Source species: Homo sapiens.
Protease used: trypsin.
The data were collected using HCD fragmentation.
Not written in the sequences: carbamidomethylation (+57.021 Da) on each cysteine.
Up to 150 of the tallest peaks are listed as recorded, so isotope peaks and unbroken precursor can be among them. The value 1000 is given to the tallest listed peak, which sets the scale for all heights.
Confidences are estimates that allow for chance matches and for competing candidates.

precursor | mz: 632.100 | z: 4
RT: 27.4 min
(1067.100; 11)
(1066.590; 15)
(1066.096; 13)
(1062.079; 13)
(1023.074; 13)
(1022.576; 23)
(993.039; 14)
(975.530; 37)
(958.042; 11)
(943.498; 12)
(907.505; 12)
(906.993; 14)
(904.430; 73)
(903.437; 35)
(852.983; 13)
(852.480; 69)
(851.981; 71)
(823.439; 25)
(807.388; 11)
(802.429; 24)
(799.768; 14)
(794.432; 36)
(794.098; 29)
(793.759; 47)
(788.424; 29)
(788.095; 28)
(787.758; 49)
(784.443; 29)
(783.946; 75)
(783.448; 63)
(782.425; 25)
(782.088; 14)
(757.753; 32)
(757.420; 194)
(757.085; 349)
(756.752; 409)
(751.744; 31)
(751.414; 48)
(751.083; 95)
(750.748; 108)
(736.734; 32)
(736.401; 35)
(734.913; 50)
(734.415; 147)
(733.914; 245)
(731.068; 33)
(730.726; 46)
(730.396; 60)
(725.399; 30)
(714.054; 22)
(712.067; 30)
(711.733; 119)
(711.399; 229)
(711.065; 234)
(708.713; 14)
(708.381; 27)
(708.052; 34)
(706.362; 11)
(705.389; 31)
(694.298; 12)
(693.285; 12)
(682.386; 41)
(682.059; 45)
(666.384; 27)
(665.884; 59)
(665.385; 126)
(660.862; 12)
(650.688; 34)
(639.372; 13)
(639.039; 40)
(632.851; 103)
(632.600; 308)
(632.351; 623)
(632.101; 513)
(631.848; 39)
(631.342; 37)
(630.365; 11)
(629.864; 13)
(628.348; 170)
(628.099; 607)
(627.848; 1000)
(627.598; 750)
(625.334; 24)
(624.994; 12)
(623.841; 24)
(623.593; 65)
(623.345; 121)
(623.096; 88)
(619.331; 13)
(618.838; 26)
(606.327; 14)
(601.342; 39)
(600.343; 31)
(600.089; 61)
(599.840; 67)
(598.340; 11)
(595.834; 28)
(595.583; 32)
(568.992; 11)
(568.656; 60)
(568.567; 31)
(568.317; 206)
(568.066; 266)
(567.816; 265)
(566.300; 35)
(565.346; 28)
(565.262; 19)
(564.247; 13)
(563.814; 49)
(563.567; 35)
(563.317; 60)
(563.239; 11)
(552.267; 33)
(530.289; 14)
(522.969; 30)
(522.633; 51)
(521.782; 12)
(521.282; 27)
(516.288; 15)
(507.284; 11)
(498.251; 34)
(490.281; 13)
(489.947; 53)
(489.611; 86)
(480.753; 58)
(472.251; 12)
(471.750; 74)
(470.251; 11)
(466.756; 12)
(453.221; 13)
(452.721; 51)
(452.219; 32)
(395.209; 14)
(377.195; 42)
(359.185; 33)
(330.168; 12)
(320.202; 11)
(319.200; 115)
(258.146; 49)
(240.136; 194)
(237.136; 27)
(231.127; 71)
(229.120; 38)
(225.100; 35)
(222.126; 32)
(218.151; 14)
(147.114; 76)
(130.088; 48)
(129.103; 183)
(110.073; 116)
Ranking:
  EKHSELVHVHAELLRKNADTAK	99%
Modifications: none | Calculated mass: 2524.3510 Da | Intensity explained: 81% | Protein: Huntingtin-interacting protein 1-related protein (HIP1R, O75146) | Residues: 452-473 | Organism: Homo sapiens
What each peak is:
  110.073 Imm-H
  129.103 y(1)-H2O
  130.088 y(1)-NH3
  147.114 y(1)
  218.151 y(2)
  225.100 int(HS)
  237.136 int(VH)
  240.136 b(2)-H2O
  258.146 b(2)
  319.200 y(3)
  320.202 y(3) M+1
  330.168 int(SEL)
  377.195 b(3)-H2O
  395.209 b(3)
  471.750 b(8)-H2O^2
  472.251 b(8)-H2O^2 M+1
  480.753 b(8)^2
  489.611 y(13)^3
  489.947 y(13)^3 M+1
  490.281 y(13)^3 M+2
  521.282 b(9)-H2O^2
  521.782 b(9)-H2O^2 M+1
  522.633 y(14)^3
  522.969 y(14)^3 M+1
  530.289 b(9)^2
  565.346 y(10)^2
  567.816 y(20)^4
  568.066 y(20)^4 M+1
  568.317 y(20)^4 M+2
  568.567 y(20)^4 M+3
  599.840 y(21)^4
  600.089 y(21)^4 M+1
  600.343 y(21)^4 M+2
  601.342 y(16)^3
  625.334 b(11)-H2O^2
  627.598 precursor-H2O^4
  627.848 precursor-NH3^4
  628.099 precursor-NH3^4 M+1
  628.348 precursor-NH3^4 M+2
  629.864 y(11)^2
  630.365 y(11)^2 M+1
  632.101 precursor^4
  632.351 precursor^4 M+1
  632.600 precursor^4 M+2
  632.851 precursor^4 M+3
  639.039 y(17)^3
  639.372 y(17)^3 M+1
  665.385 y(12)^2
  665.884 y(12)^2 M+1
  666.384 y(12)^2 M+2
  682.059 y(18)^3
  706.362 b(6)-H2O
  711.065 y(19)^3
  711.399 y(19)^3 M+1
  711.733 y(19)^3 M+2
  712.067 y(19)^3 M+3
  725.399 y(13)-NH3^2
  733.914 y(13)^2
  734.415 y(13)^2 M+1
  734.913 y(13)^2 M+2
  736.401 b(19)^3
  736.734 b(19)^3 M+1
  756.752 y(20)^3
  757.085 y(20)^3 M+1
  757.420 y(20)^3 M+2
  757.753 y(20)^3 M+3
  783.448 y(14)^2
  783.946 y(14)^2 M+1
  784.443 y(14)^2 M+2
  793.759 b(21)^3
  794.098 b(21)^3 M+1
  794.432 b(21)^3 M+2
  823.439 b(7)
  851.981 y(15)^2
  852.480 y(15)^2 M+1
  852.983 y(15)^2 M+2
  1022.576 y(18)^2
  1023.074 y(18)^2 M+1
  1066.096 y(19)^2
  1066.590 y(19)^2 M+1
  1067.100 y(19)^2 M+2